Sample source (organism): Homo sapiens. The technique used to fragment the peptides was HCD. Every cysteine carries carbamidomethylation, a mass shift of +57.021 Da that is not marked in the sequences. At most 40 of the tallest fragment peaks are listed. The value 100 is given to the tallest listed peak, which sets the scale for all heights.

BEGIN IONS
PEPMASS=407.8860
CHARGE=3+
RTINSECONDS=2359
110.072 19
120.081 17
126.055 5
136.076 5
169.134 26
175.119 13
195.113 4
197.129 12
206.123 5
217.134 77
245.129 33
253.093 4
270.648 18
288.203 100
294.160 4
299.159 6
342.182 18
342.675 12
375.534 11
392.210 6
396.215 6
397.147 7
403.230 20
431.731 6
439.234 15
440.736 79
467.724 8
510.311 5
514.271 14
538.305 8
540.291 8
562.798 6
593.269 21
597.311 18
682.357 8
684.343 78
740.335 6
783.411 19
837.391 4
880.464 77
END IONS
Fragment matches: 175.119 [y1 +R], 288.203 [y2 +I], 403.230 [y3 +D], 540.291 [y4 +H], 270.648 [y4²⁺], 597.311 [y5 +G], 299.159 [y5²⁺], 684.343 [y6 +S], 342.675 [y6²⁺], 783.411 [y7 +V], 392.210 [y7²⁺], 880.464 [y8 +P], 440.736 [y8²⁺], 294.160 [y8³⁺], 514.271 [y9²⁺ +F], 562.798 [y10²⁺ +P], 375.534 [y10³⁺], 195.113 [b2 +PP], 342.182 [b3 +F], 439.234 [b4 +P], 538.305 [b5 +V], 682.357 [b7 +SG], 467.724 [b9²⁺ +HD], 431.731 [y8-H2O²⁺], 510.311 [a5], 169.134 [int. PV-CO], 197.129 [int. PV], 217.134 [int. PF-CO], 245.129 [int. PF], 253.093 [int. HD], 397.147 [int. SGHD], 593.269 [int. PVSGHD], 110.072 [immonium H], 120.081 [immonium F]
Suggested sequence: PPFPVSGHDIR
Match confidence: very strong, 99%
Theoretical neutral mass: 1220.6302 Da; Share of listed intensity explained: 96%; Backbone bonds with an ion: 10 of 10; Organism: Homo sapiens; Observed mass: 1220.636 Da